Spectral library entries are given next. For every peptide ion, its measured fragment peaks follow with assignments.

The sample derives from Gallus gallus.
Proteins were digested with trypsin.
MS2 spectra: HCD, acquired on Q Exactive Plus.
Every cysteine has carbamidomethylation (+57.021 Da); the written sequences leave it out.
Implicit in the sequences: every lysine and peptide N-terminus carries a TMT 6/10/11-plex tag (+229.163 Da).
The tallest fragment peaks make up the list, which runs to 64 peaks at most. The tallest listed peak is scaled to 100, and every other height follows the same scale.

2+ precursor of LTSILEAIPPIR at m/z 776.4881
[
230.169 | 100 intact tag
1394.844 | 77
957.574 | 71 b7
800.468 | 68
465.281 | 63 y4-NH3
343.252 | 57 b1
175.118 | 57 y1
482.308 | 55 y4
1209.714 | 46 y11
886.540 | 45 b6
913.555 | 42
315.259 | 36 a1
1070.663 | 33 b8
120.081 | 32
666.430 | 31 y6
1393.823 | 31
644.418 | 31 b4
908.558 | 28 y8
1108.658 | 27 y10
385.207 | 25
1210.734 | 25
531.333 | 25 b3
1322.787 | 19
827.560 | 17
767.480 | 17 precursor-H2O++
167.081 | 17
211.144 | 17 IP internal
444.300 | 16 b2
376.277 | 16
914.542 | 16
280.166 | 15
422.275 | 14
754.471 | 14
218.122 | 14
757.507 | 13 b5
380.595 | 13
447.301 | 13
344.260 | 11
282.792 | 10
124.519 | 10
229.603 | 10
236.626 | 9
]
Assignment confidence: 99%

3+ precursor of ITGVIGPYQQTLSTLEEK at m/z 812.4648
[
713.473 | 100 b5
770.497 | 90 b6
634.361 | 81 y3
600.391 | 79 b4
376.274 | 69 y1
230.170 | 69 intact tag
935.524 | 58 y6
505.317 | 44 y2
780.436 | 39
1030.617 | 36 b8
747.441 | 34 y4
1158.661 | 25 b9
848.487 | 23 y5
1048.598 | 22 y7
389.182 | 20 PYQ internal
233.128 | 19 PY-CO internal
155.081 | 18 GP internal
899.505 | 18
1031.600 | 18
501.321 | 17 b3
446.204 | 17 GPYQ internal
343.254 | 15 b1
212.103 | 15
694.387 | 15 y10-H2O++
685.877 | 14
120.081 | 13
315.259 | 13 a1
685.377 | 13
183.149 | 12
335.168 | 11
248.180 | 11
572.400 | 11
136.075 | 11 immonium Y
1149.648 | 11 y8
340.160 | 11
101.071 | 11 immonium Q
197.127 | 10
290.149 | 9
460.233 | 9
473.323 | 9 a3
385.751 | 9
719.415 | 8
643.863 | 8
643.434 | 8
570.383 | 8
257.122 | 7 QQ internal
657.282 | 7
211.143 | 7
917.509 | 7 y6-H2O
1140.569 | 7
1467.692 | 7
1134.194 | 7
280.167 | 7
261.123 | 6 PY internal
611.289 | 6
175.119 | 6
782.451 | 6
420.598 | 6
240.098 | 6
173.149 | 6
282.301 | 6
504.328 | 6
325.187 | 6
199.130 | 5
]
Assignment confidence: 99%

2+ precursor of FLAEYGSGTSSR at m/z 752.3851
[
230.170 | 100 intact tag
1346.635 | 86
377.237 | 67 b1
1127.533 | 58 y11
690.402 | 53 b4
1345.635 | 50
490.321 | 49 b2
1014.447 | 47 y10
814.367 | 43 y8
743.376 | 40 precursor-H2O++
349.244 | 38 a1
175.119 | 32 y1
561.360 | 30 b3
943.409 | 28 y9
910.483 | 23 b6
853.468 | 21 b5
1274.607 | 21
158.093 | 17 y1-NH3
651.308 | 16 y7
462.327 | 14 a2
136.075 | 14 immonium Y
1054.542 | 14 b8
332.156 | 13 y3-NH3
730.369 | 13
112.087 | 12 immonium R-NH3
245.125 | 12 y2-NH3
997.516 | 10 b7
1328.604 | 9
634.280 | 9 y7-NH3
662.411 | 8 a4
1329.630 | 8
1155.591 | 8 b9
262.151 | 8 y2
188.160 | 8
825.468 | 7 a5
507.254 | 7 y5
734.371 | 6
149.629 | 6
541.314 | 6
1301.649 | 6
176.159 | 6
200.103 | 6
969.509 | 6
533.365 | 6 a3
1110.488 | 5
1449.201 | 5
724.422 | 5
175.156 | 5
1347.388 | 4
175.071 | 4 SS internal
104.824 | 4
251.834 | 4
721.338 | 4
285.967 | 4
230.711 | 4
225.606 | 4
174.426 | 3
125.295 | 3
]
Assignment confidence: 99%

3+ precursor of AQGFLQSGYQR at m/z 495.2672
[
486.287 | 100 b3
120.081 | 100 immonium F
633.356 | 82 b4
175.119 | 58 y1
610.293 | 56 y5
605.362 | 49 a4
230.170 | 43 intact tag
110.071 | 37
136.076 | 34 immonium Y
248.180 | 32
738.350 | 28 y6
429.263 | 27 b2
523.262 | 23 y4
101.071 | 21 immonium Q
721.327 | 21 y6-NH3
301.207 | 18 b1
376.275 | 17
359.850 | 12
286.151 | 12 y2-NH3
746.439 | 11 b5
445.259 | 10
360.675 | 10 y6-H2O++
303.180 | 10 y2
158.092 | 9 y1-NH3
159.091 | 9
112.087 | 9 immonium R-NH3
102.055 | 8
273.212 | 8 a1
344.211 | 7
116.071 | 7
103.054 | 7
720.339 | 7 y6-H2O
462.267 | 7
458.289 | 7 a3
718.441 | 6 a5
851.430 | 6 y7
833.433 | 6 y7-H2O
327.183 | 6
466.241 | 6 y3
215.136 | 6
443.907 | 6
832.473 | 6
193.096 | 5
247.140 | 5
602.348 | 5
115.087 | 5
426.248 | 5
469.259 | 5 b3-NH3
201.139 | 5
561.362 | 5
539.273 | 5
379.695 | 5
345.194 | 4
269.124 | 4
433.222 | 4
506.237 | 4 y4-NH3
463.803 | 4
401.269 | 4 a2
312.670 | 4
450.249 | 4
486.782 | 4
597.357 | 4
439.907 | 4
198.088 | 4
]
Assignment confidence: 99%

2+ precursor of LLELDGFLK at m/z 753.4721
[
230.169 | 100 intact tag
693.449 | 64 y4
343.253 | 60 b1
813.482 | 51 b5
376.274 | 48 y1
557.386 | 45 a3
585.378 | 38 b3
1348.815 | 36
315.258 | 32 a1
1350.806 | 24
1347.798 | 23
1349.785 | 23
489.360 | 22 y2
1163.675 | 21 y8
808.472 | 21 y5
1050.598 | 21 y7
444.301 | 18
456.339 | 18 b2
1017.576 | 17 b7
870.511 | 15 b6
698.461 | 15 b4
989.571 | 11
636.429 | 10 y3
921.568 | 10 y6
539.367 | 10
1130.653 | 8 b8
654.437 | 8
188.159 | 8
175.118 | 8
431.108 | 7
236.495 | 6
110.506 | 6
120.216 | 6
]
Assignment confidence: 99%